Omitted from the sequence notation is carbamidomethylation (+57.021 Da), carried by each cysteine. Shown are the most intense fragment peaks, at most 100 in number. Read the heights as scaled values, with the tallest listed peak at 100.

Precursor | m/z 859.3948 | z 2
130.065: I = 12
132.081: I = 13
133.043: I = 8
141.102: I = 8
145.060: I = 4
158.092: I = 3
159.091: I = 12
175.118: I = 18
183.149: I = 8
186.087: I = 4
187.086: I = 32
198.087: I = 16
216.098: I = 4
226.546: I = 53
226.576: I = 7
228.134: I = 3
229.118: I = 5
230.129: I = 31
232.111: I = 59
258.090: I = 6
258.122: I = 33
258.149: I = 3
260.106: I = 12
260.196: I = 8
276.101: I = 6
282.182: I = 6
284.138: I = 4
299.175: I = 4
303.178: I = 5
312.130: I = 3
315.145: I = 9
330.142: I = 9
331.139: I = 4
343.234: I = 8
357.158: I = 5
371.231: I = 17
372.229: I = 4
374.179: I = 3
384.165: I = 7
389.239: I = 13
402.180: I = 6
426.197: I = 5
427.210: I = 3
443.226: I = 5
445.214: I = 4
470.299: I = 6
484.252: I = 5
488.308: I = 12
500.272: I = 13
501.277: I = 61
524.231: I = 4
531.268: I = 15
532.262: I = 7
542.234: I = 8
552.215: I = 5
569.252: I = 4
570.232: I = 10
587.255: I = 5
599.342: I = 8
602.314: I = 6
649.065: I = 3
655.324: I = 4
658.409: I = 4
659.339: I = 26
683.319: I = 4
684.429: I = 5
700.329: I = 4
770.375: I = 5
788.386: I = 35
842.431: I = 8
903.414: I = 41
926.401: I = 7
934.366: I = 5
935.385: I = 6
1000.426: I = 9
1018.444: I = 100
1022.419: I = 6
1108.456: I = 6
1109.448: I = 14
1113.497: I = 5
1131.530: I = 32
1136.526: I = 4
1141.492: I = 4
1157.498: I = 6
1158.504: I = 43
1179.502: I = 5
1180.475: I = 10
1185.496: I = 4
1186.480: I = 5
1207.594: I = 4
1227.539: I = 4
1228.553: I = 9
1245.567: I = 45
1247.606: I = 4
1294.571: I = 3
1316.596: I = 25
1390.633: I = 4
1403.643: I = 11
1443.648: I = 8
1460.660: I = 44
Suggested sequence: AWGSANIDDEGTPTQR
Confidence: 99%
Mods: none; Precursor mass error: +2.7 ppm; Intensity explained: 55%; Bond coverage: 13 of 15; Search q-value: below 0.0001; Organism: Fervidobacterium pennivorans; Precursor neutral mass: 1716.775 Da
Fragment ions: y9 = 1018.44 | y4 = 501.28 | y11 = 1245.57 | y14 = 1460.66 | y8 = 903.41 | y7 = 788.39 | b2 = 258.12 | y10 = 1131.53 | a2 = 230.13 | y6 = 659.34 | y12 = 1316.60 | y1 = 175.12 | GSA-H2O internal = 198.09 | imm(W) = 159.09 | y13 = 1403.64 | b6-NH3 = 570.23 | b3 = 315.15 | y9-H2O = 1000.43 | GSAN internal = 330.14 | y11-NH3 = 1228.55 | y14-NH3 = 1443.65 | b4-H2O = 384.17 | y5 = 602.31 | b4 = 402.18 | y10-H2O = 1113.50 | y4-NH3 = 484.25 | y7-H2O = 770.38 | b6 = 587.26 | ID internal = 229.12 | y2 = 303.18 | b7 = 700.33 | AN internal = 186.09 | b7-NH3 = 683.32 | y11-H2O = 1227.54 | b6-H2O = 569.25 | WGS internal = 331.14 | GS internal = 145.06 | GSA internal = 216.10 | a4 = 374.18 | NI internal = 228.13 | y1-NH3 = 158.09

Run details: Sample from Fervidobacterium pennivorans DSM 9078. Experimental condition: strain: DSM 9078; genome: CP003260. The protein sample was treated with trypsin for digestion. The measurements were made on Orbitrap Exploris 480.